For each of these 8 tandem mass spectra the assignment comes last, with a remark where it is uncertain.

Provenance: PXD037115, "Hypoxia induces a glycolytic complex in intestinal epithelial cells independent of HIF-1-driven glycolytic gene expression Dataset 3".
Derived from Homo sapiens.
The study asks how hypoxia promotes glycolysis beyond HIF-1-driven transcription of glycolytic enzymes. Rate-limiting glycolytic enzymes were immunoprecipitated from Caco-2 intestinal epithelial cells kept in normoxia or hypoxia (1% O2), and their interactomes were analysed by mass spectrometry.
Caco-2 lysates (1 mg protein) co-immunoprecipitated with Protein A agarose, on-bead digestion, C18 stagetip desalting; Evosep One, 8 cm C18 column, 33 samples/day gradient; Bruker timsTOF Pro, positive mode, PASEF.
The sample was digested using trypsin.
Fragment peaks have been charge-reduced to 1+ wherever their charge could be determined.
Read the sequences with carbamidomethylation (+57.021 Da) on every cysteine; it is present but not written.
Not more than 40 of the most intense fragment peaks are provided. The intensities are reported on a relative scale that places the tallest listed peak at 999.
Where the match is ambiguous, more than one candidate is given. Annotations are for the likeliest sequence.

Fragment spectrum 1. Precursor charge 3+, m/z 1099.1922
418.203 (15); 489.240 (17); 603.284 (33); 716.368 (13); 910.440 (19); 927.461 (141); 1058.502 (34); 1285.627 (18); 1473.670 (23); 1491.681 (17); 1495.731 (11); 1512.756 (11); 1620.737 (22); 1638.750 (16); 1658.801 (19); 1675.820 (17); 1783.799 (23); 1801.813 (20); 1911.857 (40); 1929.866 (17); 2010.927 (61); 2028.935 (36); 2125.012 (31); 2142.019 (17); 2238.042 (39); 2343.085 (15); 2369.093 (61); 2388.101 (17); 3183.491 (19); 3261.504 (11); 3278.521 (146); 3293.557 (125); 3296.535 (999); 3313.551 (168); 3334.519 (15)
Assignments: y12+ at 1512.756; y13+ at 1675.820; b15+ at 1620.737; b16+ at 1783.799; y8-NH3++ at 489.240; y12-NH3+ at 1495.731; y13-NH3+ at 1658.801
Call: WGQYHTS[+27.9949]VGGLGDSFYEYLLKAWLM[+15.9949]SDK (long shot); WGQYHTSVGGLGDS[+27.9949]FYEYLLKAWLM[+15.9949]SDK (long shot); [+27.9949]-WGQYHTSVGGLGDSFYEYLLKAWLM[+15.9949]SDK (long shot)

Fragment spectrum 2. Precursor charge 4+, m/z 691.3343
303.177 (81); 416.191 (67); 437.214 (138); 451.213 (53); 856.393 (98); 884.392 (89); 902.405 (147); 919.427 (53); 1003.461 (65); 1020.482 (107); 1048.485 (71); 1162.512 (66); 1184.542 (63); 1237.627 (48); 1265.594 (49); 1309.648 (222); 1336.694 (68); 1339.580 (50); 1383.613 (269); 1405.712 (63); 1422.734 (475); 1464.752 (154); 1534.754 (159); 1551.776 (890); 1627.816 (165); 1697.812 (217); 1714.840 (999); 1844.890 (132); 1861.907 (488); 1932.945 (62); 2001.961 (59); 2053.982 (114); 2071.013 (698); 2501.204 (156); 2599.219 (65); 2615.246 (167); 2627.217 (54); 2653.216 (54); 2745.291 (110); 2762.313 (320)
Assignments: none
Call: unknown

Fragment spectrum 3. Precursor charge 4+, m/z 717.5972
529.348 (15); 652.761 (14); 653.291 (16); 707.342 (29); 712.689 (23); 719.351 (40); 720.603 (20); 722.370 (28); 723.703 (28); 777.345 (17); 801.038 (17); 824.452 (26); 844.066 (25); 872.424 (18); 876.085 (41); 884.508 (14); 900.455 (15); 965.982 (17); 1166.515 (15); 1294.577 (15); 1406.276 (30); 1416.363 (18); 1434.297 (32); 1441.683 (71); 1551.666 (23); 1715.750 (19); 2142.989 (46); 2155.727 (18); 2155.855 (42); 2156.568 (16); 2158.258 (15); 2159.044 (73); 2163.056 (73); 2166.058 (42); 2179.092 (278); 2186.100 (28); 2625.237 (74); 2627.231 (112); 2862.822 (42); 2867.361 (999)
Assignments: none
Call: not identified

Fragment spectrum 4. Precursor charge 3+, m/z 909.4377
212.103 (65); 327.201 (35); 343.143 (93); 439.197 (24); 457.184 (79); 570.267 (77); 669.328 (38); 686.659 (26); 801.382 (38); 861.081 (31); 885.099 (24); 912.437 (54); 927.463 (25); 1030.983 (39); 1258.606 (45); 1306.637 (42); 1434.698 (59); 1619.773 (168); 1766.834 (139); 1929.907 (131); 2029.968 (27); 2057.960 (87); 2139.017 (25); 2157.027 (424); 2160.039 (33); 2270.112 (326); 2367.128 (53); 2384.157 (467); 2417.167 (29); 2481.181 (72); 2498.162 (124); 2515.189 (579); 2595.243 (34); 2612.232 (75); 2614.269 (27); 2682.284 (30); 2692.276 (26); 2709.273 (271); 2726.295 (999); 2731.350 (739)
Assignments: none
Call: no reliable match

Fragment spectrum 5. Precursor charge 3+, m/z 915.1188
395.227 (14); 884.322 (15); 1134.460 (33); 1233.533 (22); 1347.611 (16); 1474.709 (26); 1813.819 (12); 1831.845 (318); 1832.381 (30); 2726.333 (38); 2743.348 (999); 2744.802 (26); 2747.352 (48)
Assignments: y3+ at 395.227; b8+ at 884.322; b10+ at 1134.460; b11+ at 1233.533; b13+ at 1474.709; precursor+ at 2743.348
Call: HAVEGDCDIHVLKQDGQFSVLFTK (toss-up)

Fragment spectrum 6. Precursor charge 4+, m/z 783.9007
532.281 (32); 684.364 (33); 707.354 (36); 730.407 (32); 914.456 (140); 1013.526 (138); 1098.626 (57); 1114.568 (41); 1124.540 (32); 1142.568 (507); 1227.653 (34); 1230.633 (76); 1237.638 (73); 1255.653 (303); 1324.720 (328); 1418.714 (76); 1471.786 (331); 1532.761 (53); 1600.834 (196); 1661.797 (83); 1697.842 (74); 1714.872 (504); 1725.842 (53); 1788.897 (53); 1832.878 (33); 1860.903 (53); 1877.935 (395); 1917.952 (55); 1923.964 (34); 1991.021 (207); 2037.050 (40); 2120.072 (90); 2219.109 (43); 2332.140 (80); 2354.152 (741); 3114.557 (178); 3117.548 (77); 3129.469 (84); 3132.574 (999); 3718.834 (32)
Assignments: none
Call: no reliable match

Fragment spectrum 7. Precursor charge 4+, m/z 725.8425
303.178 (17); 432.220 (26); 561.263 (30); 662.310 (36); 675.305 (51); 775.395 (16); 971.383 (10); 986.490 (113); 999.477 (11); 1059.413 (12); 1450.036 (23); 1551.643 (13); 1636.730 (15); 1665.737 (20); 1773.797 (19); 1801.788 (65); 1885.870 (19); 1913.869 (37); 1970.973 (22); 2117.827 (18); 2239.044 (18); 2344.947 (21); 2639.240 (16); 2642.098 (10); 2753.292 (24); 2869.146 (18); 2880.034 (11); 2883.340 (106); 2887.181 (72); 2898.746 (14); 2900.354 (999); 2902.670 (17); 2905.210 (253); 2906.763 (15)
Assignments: y2+ at 303.178; y3+ at 432.220; y5+ at 675.305; y8+ at 999.477; y21+ at 2639.240; y22+ at 2753.292; b4+ at 561.263; precursor+ at 2900.354
Call: FNK[+56.0262]DQQSAFYEILNM[+15.9949]PNLNEEQR (long shot)

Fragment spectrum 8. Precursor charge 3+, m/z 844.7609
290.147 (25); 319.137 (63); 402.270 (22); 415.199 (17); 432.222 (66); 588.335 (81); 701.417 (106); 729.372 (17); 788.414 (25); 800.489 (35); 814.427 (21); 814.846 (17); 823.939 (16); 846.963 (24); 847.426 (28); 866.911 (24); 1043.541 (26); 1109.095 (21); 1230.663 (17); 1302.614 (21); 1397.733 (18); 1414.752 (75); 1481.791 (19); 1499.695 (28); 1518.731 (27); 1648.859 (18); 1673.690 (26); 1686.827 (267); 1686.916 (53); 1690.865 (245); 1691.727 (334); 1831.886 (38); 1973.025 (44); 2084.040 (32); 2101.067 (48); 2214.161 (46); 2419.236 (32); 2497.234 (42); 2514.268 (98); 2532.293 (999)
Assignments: y3+ at 402.270; y5+ at 588.335; y6+ at 701.417; y7+ at 800.489; y11+ at 1230.663; y13+ at 1414.752; y18+ at 1973.025; y19+ at 2101.067; y20+ at 2214.161; b3+ at 319.137; b4+ at 432.222; b12+ at 1302.614; b16++ at 866.911; b17+ at 1831.886; y13-NH3+ at 1397.733; y19-NH3+ at 2084.040; b4-NH3+ at 415.199; b14-H2O+ at 1499.695; precursor+ at 2532.293
Call: NGFIQSLKDDPSQSTNVLGEAK[+56.0262]K (toss-up)